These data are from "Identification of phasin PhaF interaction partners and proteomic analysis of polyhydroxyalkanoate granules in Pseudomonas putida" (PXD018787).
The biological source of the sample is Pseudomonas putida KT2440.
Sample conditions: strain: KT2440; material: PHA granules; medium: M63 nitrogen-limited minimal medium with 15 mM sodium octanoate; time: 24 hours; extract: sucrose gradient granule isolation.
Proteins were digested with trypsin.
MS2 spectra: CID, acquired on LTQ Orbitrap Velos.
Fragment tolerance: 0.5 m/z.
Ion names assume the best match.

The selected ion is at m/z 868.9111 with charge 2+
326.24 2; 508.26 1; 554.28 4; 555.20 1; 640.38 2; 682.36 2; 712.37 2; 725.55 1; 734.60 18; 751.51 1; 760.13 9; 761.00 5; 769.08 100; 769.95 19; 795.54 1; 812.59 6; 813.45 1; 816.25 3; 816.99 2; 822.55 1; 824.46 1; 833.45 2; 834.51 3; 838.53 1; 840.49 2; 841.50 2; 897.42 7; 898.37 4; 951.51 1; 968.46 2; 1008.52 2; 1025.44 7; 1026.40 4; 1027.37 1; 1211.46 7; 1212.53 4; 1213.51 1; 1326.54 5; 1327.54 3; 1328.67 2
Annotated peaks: 554.28 y4, 682.36 y5 +Q, 897.42 y7 +QS, 1025.44 y8 +Q, 1211.46 y9 +W, 1326.54 y10 +D, 769.08 y12++ +PL, 712.37 b6, 840.49 b7 +Q, 968.46 b8 +Q, 760.13 y12-H2O++, 508.26 b5-H2O, 555.20 y4 M+1, 898.37 y7 M+1, 1026.40 y8 M+1, 1212.53 y9 M+1, 1327.54 y10 M+1
Best hit: ISPLDWQQSQTYDR (confidence 99%)
PTMs: none; Formula: C76H113N21O26; Calculated mass: 1735.8166 Da; Mass error: -5.1 ppm; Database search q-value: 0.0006; From protein: Polyphosphate kinase-2-related domain-containing protein (PP_1752, Q88M23); Residues: 176-189; Taxon: Pseudomonas putida; Order taken from the database: I1-S2, P3-L4, T11-R14